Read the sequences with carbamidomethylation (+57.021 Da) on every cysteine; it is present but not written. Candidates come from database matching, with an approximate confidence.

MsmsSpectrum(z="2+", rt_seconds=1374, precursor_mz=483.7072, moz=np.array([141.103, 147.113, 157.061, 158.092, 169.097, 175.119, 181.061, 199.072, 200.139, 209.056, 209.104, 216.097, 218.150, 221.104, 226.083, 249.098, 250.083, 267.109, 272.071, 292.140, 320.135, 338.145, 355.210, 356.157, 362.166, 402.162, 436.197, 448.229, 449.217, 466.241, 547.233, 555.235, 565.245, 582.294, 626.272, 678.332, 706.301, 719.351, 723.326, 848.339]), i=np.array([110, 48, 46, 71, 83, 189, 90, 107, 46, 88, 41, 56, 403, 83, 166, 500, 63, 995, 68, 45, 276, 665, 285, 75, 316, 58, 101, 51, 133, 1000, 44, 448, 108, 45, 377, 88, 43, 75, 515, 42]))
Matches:
#1 ENPAGCYR, probability 98%
PTMs: only the fixed ones
Chemical formula: C39H59N13O14S
Error: -2.8 ppm
Intensity explained: 27%
Bonds covered: 4 of 7
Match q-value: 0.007
Protein's organism: Mus musculus
Assigned peaks: y1-NH3 at 158.092, y1 at 175.119, a2 at 216.097, b2-H2O at 226.083, y6++ at 362.166, y4 at 555.235, y5 at 626.272, y6-NH3 at 706.301, y6 at 723.326

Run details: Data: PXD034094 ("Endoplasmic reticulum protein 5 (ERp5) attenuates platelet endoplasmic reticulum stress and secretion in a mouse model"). Sampled organism(s): Mus musculus. Sample conditions: genotype: wild type; material: platelet releasate; treatment: thrombin 0.5 U/ml; time: 5 min; sex: male. The protease here was trypsin. Fragmentation by HCD; spectra measured on Q Exactive HF.